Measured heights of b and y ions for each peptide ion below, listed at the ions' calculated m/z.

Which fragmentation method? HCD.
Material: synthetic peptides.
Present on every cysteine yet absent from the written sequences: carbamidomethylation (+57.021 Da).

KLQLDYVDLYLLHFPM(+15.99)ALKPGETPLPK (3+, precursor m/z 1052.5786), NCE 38
244.17 <100> y2
838.47 <62> y8
1088.60 <29> b9
454.30 <27> y4
1477.83 <25> b12
975.51 <23> b8
1251.66 <21> b10
147.11 <19> y1
1364.75 <16> b11
242.19 <15> b2
370.24 <13> b3
1394.77 <11> y13
598.36 <11> b5
555.35 <10> y5
483.33 <10> b4
860.49 <10> b7
966.56 <10> y9
761.42 <10> b6
881.48 <7> b14^2+
357.25 <6> y3
739.42 <5> b12^2+
1003.53 <4> b16^2+
807.95 <4> b13^2+
697.89 <4> y13^2+
1150.68 <4> y11
1236.67 <4> b21^2+
626.33 <4> b10^2+

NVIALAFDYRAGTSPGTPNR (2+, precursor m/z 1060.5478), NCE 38
638.82 <100> y12^2+
214.12 <57> b2
327.20 <35> b3
398.24 <31> b4
175.12 <23> y1
641.34 <17> y6
957.47 <17> y10
386.21 <14> y3
886.44 <9> y9
511.32 <7> b5
728.37 <7> y7
696.34 <5> y13^2+
557.29 <4> y11^2+
1163.62 <2> b10
1276.64 <2> y12
805.39 <2> y15^2+
582.36 <2> b6
829.42 <2> y8
1479.76 <2> b14
1234.66 <2> b11
769.87 <1> y14^2+
487.26 <1> y4

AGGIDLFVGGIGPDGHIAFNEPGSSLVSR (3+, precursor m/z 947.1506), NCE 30
1034.02 <100> y21^2+
802.44 <90> y8
920.45 <66> y18^2+
1083.55 <59> y22^2+
1263.63 <59> y12
414.20 <54> b5
1157.08 <43> y23^2+
1192.60 <32> y11
1005.51 <27> y20^2+
674.35 <24> b7
1045.53 <23> y10
527.28 <21> b6
891.94 <19> y17^2+
1376.72 <19> y13
1271.14 <17> y25^2+
931.48 <15> y9
186.09 <14> b3
299.17 <14> b4
773.42 <13> b8
1213.63 <13> y24^2+
976.99 <13> y19^2+
785.90 <12> y15^2+
262.15 <11> y2
175.12 <9> y1
757.39 <9> y14^2+
361.22 <7> y3
1570.80 <6> y15
401.72 <6> y8^2+
1513.78 <5> y14
887.46 <5> b10
705.39 <4> y7
648.37 <4> y6
830.44 <4> b9
1000.55 <4> b11
1839.90 <3> y18
561.34 <3> y5
129.07 <3> b2
1269.65 <2> b14

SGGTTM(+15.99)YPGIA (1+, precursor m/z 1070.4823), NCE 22
714.28 <100> b7
981.43 <79> b10
520.28 <28> y5
357.21 <17> y4
551.21 <8> b6
667.31 <8> y6
868.35 <8> b9
811.33 <5> b8
768.36 <4> y7
926.43 <2> y9
869.41 <1> y8
404.18 <1> b5

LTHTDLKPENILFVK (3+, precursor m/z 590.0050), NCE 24
480.28 <100> y8^2+
600.87 <80> y10^2+
708.91 <70> y12^2+
777.44 <65> y13^2+
568.27 <59> b5
959.56 <52> y8
147.11 <30> y1
681.36 <28> b6
352.20 <24> b3
215.14 <21> b2
761.92 <19> b13^2+
658.38 <18> y11^2+
809.45 <15> b7
688.38 <14> b12^2+
827.96 <13> y14^2+
631.84 <12> b11^2+
733.46 <10> y6
811.45 <10> b14^2+
405.23 <10> b7^2+
246.18 <9> y2
453.25 <9> b4
544.33 <9> y9^2+
506.33 <7> y4
393.25 <6> y3
518.28 <6> b9^2+
862.50 <5> y7
619.42 <3> y5
453.76 <2> b8^2+
1087.65 <1> y9
575.30 <1> b10^2+
197.13 <1> y3^2+
1375.76 <1> b12

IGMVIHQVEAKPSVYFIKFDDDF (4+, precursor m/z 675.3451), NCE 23
862.43 <100> y22^3+
845.10 <77> b22^3+
166.09 <42> y1
843.42 <31> y21^3+
846.42 <15> y14^2+
171.11 <14> b2
799.74 <13> y20^3+
766.72 <11> y19^3+
899.41 <10> y7
826.95 <9> b15^2+
786.33 <9> y6
1046.48 <9> y8
806.76 <9> b21^3+
745.41 <7> b14^2+
281.11 <6> y2
900.48 <6> b16^2+
729.02 <6> y18^3+
746.85 <6> y12^2+
768.41 <6> b20^3+
1078.57 <5> b10
957.02 <5> b17^2+
302.15 <5> b3
1209.55 <4> y9
401.22 <4> b4
960.47 <3> y16^2+
1007.53 <3> b9
910.94 <3> y15^2+
1492.70 <3> y12
1024.50 <2> y17^2+
1093.03 <2> y18^2+
658.24 <2> y5
651.36 <2> b6
603.84 <2> b11^2+
878.49 <2> b8
551.63 <2> b15^3+
523.75 <2> y8^2+
779.42 <1> b7
390.22 <1> b7^2+
450.21 <1> y7^2+
652.36 <1> b12^2+
1206.67 <1> b11
497.28 <1> b14^3+
605.28 <1> y9^2+
810.90 <1> y13^2+
600.66 <1> b16^3+
1149.58 <1> y19^2+
396.14 <1> y3
504.27 <1> b9^2+
514.31 <1> b5
1021.07 <1> b18^2+
695.88 <1> b13^2+
1395.65 <1> y11
511.17 <1> y4
326.19 <1> b6^2+
439.75 <1> b8^2+
1152.12 <1> b20^2+
638.35 <1> b17^3+
1199.11 <1> y20^2+

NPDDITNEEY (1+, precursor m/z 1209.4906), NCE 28
442.16 <100> b4
555.24 <66> b5
656.29 <42> b6
899.37 <38> b8
1028.42 <21> b9
1095.45 <20> y9
770.33 <14> b7
212.10 <10> b2
655.26 <8> y5
327.13 <5> b3
554.21 <4> y4
182.08 <3> y1
440.17 <3> y3
883.37 <2> y7
311.12 <1> y2